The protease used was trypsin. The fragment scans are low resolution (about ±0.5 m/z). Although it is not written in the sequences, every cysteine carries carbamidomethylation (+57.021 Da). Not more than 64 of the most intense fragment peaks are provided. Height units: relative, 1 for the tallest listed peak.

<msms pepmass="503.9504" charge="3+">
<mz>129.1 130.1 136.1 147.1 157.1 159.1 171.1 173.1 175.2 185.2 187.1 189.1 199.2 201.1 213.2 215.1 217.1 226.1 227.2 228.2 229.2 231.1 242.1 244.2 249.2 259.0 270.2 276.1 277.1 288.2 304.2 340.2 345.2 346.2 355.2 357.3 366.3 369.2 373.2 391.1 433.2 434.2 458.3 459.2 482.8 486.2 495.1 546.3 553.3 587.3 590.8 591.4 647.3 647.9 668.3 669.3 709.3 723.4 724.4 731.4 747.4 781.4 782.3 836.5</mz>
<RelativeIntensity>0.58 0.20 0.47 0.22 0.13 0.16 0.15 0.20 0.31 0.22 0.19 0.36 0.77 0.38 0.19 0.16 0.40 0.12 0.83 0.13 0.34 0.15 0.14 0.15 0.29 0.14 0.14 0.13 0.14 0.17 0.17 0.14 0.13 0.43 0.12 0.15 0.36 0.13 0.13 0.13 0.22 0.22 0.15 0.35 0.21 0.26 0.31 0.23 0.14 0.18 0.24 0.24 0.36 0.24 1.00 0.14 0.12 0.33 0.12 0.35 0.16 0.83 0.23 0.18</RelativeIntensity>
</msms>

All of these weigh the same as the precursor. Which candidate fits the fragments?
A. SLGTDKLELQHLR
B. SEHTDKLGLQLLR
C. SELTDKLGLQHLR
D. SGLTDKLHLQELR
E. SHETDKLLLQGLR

C: SELTDKLGLQHLR. The counts of b and y ions that match are 7 for A, 8 for B, 13 for C, 3 for D and 6 for E.

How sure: secure, 99%
Marked peaks:
175.2: y1+
288.2: y2+
553.3: y4+
723.4: y6+
836.5: y7+
482.8: y8++
590.8: y10++
647.3: y11++
217.1: b2+
546.3: b5+
668.3: b12++
157.1: y1-H2O+
189.1: a2+
724.4: y6+ isotope